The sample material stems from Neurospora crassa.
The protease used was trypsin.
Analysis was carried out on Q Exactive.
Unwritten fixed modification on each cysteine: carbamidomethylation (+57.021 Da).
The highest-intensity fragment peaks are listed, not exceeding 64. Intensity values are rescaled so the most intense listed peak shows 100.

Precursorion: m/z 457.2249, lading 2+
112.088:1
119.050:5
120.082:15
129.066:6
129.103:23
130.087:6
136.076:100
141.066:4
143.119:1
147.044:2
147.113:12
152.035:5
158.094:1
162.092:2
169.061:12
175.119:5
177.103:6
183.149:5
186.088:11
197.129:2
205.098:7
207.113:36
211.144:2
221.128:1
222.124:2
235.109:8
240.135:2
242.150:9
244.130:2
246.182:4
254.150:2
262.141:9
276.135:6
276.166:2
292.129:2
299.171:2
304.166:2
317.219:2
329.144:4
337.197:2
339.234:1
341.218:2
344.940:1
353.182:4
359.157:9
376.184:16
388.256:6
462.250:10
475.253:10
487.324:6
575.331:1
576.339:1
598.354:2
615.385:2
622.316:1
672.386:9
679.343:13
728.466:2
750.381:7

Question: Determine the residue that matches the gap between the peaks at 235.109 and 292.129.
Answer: The difference is 57.020, which corresponds to glycine (G), residue mass 57.021.

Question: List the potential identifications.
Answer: YAGFVNDK - 0.99

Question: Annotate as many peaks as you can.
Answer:
m/z 120.082: Imm-F
m/z 129.066: internal-AG
m/z 129.103: y1-H2O
m/z 130.087: y1-NH3
m/z 136.076: Imm-Y
m/z 147.113: y1
m/z 177.103: internal-GF-CO
m/z 205.098: internal-GF
m/z 207.113: a2
m/z 235.109: b2
m/z 244.130: y2-H2O
m/z 262.141: y2
m/z 276.135: internal-AGF
m/z 292.129: b3
m/z 304.166: internal-GFV
m/z 329.144: internal-VND
m/z 359.157: y3-NH3
m/z 376.184: y3
m/z 475.253: y4
m/z 622.316: y5
m/z 679.343: y6
m/z 750.381: y7

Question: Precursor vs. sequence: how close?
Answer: The error is +1.2 ppm, given a calculated m/z of 457.2243.

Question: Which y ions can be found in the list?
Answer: y1, y2, y3, y4, y5, y6 and y7.

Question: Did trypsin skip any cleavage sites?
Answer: It has none.

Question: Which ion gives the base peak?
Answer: m/z 136.076 is Imm-Y: the immonium ion of tyrosine.